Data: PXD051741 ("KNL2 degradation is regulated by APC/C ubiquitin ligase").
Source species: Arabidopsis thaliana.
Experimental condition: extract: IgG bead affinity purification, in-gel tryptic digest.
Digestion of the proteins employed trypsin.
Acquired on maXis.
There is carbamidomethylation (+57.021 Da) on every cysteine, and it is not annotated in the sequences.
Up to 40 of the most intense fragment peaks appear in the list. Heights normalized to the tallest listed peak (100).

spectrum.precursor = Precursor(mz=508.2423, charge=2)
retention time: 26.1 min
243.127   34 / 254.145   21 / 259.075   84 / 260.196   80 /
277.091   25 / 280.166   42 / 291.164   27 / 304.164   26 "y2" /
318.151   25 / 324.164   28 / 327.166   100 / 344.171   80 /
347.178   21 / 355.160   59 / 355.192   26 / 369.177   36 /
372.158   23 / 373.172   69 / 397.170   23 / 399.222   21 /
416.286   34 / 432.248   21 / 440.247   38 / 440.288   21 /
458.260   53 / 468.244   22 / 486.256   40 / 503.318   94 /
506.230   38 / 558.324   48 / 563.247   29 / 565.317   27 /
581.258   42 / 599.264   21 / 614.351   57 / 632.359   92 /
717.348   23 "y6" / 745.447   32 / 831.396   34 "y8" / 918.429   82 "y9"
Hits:
1. PSGGGVQEER	80%
Precursor neutral mass: 1014.470 Da